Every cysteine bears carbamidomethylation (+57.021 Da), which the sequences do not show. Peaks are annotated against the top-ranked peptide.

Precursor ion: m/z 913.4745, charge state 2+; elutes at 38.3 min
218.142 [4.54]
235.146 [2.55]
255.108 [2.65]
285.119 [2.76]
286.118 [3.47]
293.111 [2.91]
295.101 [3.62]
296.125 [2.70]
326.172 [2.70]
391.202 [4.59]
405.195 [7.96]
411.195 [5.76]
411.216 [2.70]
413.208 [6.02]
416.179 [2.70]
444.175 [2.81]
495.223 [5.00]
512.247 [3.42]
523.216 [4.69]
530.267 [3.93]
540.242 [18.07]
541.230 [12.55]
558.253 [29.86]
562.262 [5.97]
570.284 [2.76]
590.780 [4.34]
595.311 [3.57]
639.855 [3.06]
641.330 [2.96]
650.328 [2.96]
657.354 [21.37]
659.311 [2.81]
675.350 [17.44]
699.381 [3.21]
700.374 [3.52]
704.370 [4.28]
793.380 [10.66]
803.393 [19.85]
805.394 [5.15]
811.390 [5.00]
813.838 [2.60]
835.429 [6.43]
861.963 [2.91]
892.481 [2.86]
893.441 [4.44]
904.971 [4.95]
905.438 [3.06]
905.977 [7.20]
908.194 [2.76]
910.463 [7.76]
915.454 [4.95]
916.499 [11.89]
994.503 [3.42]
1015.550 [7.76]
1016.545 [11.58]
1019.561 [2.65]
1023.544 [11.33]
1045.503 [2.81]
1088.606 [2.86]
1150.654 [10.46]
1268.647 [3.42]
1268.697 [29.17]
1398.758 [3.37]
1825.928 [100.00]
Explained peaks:
- y3 +EEK, 405.195
- y7, 803.393
- y8 +I, 916.499
- y9 +V, 1015.550
- y12 +PGV, 1268.697
- y13^2+ +E, 699.381
- y16^2+ +NGT, 835.429
- b6, 558.253
- b9 +PGV, 811.390
- b10 +V, 910.463
- b11 +I, 1023.544
- b5-H2O, 411.195
- b6-H2O, 540.242
- b6-NH3, 541.230
- b9-H2O, 793.380
- b10-NH3, 893.441
- prec-NH3^2+, 904.971
- prec, 1825.928
Suggested sequence: VGNGTEPGVVIGPMIEEK
Estimated probability: 90%
Also possible: nothing close
Mods: none
Theoretical neutral mass: 1824.9292 Da
Precursor mass error: +2.9 ppm
Intensity explained: 58%
From protein: GabD, succinate-semialdehyde dehydrogenase (gabD, Q57BN6)
Position in protein: 319-336

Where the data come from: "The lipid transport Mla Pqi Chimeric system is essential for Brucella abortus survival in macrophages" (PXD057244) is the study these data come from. Derived from Brucella abortus. The sample: material: cell lysate; extract: Strep-tag affinity pull-down of MpcA (MagStrep XT beads). For digestion, trypsin was used. Instrument = timsTOF Pro.